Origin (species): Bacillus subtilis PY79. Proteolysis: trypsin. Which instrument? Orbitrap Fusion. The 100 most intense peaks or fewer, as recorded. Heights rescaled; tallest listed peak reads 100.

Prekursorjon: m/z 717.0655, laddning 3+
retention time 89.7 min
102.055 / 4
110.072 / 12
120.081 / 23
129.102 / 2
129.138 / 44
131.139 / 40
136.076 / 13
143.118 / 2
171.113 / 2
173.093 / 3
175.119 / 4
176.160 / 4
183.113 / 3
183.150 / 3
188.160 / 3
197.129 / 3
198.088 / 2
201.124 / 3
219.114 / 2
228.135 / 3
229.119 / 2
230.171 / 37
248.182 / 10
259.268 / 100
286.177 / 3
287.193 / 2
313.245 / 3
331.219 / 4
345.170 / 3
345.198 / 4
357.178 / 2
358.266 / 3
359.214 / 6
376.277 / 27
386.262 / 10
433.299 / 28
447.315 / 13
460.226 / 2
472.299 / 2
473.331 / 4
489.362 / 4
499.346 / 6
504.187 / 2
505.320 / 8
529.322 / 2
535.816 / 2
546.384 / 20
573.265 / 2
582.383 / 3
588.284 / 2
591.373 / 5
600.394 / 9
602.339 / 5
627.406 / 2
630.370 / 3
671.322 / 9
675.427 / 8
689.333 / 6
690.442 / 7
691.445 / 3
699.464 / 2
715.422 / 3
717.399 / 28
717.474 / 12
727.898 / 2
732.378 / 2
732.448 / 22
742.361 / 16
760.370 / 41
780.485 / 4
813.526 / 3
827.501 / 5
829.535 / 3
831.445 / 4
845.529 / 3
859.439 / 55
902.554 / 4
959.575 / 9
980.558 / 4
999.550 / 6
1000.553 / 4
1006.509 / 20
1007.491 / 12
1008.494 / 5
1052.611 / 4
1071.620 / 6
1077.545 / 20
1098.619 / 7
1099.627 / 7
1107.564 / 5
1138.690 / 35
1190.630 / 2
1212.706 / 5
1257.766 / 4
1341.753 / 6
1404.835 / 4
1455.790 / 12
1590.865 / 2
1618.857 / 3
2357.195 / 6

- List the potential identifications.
  [TMT6plex]-N[Deamidated]DQTAVFALGGLGEIGK[TMT6plex] (prob. 0.99)

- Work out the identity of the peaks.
  102.055 (immonium E), 120.081 (immonium F), 129.138 (reporter ion), 131.139 (reporter ion), 228.135 (LGG internal), 230.171 (cleaved tag), 345.198 (b1), 357.178 (GLGE internal), 358.266 (y1-H2O), 376.277 (y1), 433.299 (y2), 460.226 (b2), 546.384 (y3), 588.284 (b3), 602.339 (y16+++), 671.322 (b4-H2O), 675.427 (y4), 689.333 (b4), 715.422 (y5-NH3), 732.378 (a5), 732.448 (y5), 742.361 (b5-H2O), 760.370 (b5), 831.445 (a6), 845.529 (y6), 859.439 (b6), 902.554 (y7), 959.575 (y8), 1006.509 (b7), 1077.545 (b8), 1190.630 (b9)